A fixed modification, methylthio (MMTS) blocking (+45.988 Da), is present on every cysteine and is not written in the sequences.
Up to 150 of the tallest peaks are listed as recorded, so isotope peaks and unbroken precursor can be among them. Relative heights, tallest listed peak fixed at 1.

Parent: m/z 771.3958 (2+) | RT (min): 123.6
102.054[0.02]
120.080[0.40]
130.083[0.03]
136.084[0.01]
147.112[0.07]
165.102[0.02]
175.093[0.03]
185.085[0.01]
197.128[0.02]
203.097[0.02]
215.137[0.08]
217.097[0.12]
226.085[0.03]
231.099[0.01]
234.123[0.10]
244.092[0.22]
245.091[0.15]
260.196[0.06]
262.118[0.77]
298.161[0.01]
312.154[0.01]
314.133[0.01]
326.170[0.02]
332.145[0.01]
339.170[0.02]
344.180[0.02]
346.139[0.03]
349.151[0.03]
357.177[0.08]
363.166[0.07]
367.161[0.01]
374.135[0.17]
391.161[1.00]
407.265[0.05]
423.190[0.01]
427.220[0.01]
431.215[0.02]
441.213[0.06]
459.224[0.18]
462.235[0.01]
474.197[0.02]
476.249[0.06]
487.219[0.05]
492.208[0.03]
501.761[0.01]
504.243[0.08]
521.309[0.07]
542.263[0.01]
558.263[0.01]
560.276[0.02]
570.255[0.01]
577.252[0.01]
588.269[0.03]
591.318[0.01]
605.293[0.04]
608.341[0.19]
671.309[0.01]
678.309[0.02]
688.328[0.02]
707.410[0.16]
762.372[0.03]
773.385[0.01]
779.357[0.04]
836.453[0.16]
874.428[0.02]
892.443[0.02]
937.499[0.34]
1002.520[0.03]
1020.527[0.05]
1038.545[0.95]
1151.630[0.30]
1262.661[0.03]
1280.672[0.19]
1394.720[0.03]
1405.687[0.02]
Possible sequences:
- FNEITTEVSNFIK | firm
PTMs: none
Theoretical neutral mass: 1540.7773 Da
From protein: Elongation factor 1-alpha (HPBE_LOCUS22187, A0A183GHW9)
Location: 119-131
Protein's organism: Heligmosomoides polygyrus
Neutral mass: 1540.777 Da
Order not fixed by the main ion series: none
Annotated peaks:
y1 147.112
y2 260.196
y3 407.265
y4 521.309
y5 608.341
y6 707.410
y7 836.453
y8 937.499
y9 1038.545
y10 1151.630
y11 1280.672
y12 1394.720
b2 262.118
b3 391.161
b4 504.243
b5 605.293
y5-NH3 591.318
y9-H2O 1020.527
y11-H2O 1262.661
b2-NH3 245.091
b3-NH3 374.135
b4-NH3 487.219
b5-NH3 588.269
b6-H2O 688.328
a2 234.123
a3 363.166
a4 476.249
internal IT-H2O 197.128
internal IT 215.137
internal TE 231.099
internal NE 244.092
internal TTE-H2O 314.133
internal EIT-H2O 326.170
internal TTE 332.145
internal EIT 344.180
internal SNF 349.151
internal NEI 357.177
internal TTEV 431.215
internal SNFI 462.235
Imm-E 102.054
Imm-F 120.080

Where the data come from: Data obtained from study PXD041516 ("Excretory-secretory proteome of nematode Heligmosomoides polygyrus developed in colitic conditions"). Material from Heligmosomoides polygyrus bakeri was analysed. Digested with trypsin. The mass spectrometer used for acquisition was LTQ Orbitrap Elite.